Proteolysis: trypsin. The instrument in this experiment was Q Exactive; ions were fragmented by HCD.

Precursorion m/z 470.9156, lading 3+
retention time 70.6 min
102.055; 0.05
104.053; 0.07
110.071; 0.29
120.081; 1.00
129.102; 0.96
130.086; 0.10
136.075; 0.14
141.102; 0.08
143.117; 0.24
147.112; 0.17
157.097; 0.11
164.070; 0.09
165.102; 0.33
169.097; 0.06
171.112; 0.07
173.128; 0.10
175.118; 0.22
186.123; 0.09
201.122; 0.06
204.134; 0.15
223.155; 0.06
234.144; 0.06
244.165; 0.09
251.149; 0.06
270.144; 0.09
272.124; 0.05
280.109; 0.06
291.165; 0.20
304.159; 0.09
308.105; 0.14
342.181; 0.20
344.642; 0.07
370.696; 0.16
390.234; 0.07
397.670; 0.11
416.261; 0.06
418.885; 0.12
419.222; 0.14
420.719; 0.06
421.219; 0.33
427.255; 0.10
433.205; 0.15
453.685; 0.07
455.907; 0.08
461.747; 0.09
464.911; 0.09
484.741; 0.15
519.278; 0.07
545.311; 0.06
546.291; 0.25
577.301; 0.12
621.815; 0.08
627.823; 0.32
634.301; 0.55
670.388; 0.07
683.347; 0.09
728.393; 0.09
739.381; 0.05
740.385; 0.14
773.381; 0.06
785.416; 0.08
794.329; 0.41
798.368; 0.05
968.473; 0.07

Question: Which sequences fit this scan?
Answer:
- GVTK(+57.02)AVDHIEER (good, 90%)

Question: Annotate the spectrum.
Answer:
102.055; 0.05 [Imm-E]
104.053; 0.07 [unassigned]
110.071; 0.29 [Imm-H]
120.081; 1.00 [unassigned]
129.102; 0.96 [a2]
130.086; 0.10 [unassigned]
136.075; 0.14 [unassigned]
141.102; 0.08 [unassigned]
143.117; 0.24 [unassigned]
147.112; 0.17 [unassigned]
157.097; 0.11 [b2]
164.070; 0.09 [unassigned]
165.102; 0.33 [unassigned]
169.097; 0.06 [unassigned]
171.112; 0.07 [unassigned]
173.128; 0.10 [unassigned]
175.118; 0.22 [y1]
186.123; 0.09 [unassigned]
201.122; 0.06 [unassigned]
204.134; 0.15 [unassigned]
223.155; 0.06 [unassigned]
234.144; 0.06 [unassigned]
244.165; 0.09 [unassigned]
251.149; 0.06 [unassigned]
270.144; 0.09 [unassigned]
272.124; 0.05 [unassigned]
280.109; 0.06 [unassigned]
291.165; 0.20 [unassigned]
304.159; 0.09 [y2]
308.105; 0.14 [unassigned]
342.181; 0.20 [y5^2]
344.642; 0.07 [unassigned]
370.696; 0.16 [unassigned]
390.234; 0.07 [unassigned]
397.670; 0.11 [unassigned]
416.261; 0.06 [unassigned]
418.885; 0.12 [y10^3]
419.222; 0.14 [y10^3 13C]
420.719; 0.06 [unassigned]
421.219; 0.33 [unassigned]
427.255; 0.10 [unassigned]
433.205; 0.15 [y3]
453.685; 0.07 [unassigned]
455.907; 0.08 [unassigned]
461.747; 0.09 [unassigned]
464.911; 0.09 [parent-18^3]
484.741; 0.15 [y8^2]
519.278; 0.07 [unassigned]
545.311; 0.06 [unassigned]
546.291; 0.25 [y4]
577.301; 0.12 [y9^2]
621.815; 0.08 [unassigned]
627.823; 0.32 [y10^2]
634.301; 0.55 [unassigned]
670.388; 0.07 [unassigned]
683.347; 0.09 [y5]
728.393; 0.09 [b7]
739.381; 0.05 [unassigned]
740.385; 0.14 [unassigned]
773.381; 0.06 [unassigned]
785.416; 0.08 [unassigned]
794.329; 0.41 [unassigned]
798.368; 0.05 [y6]
968.473; 0.07 [y8]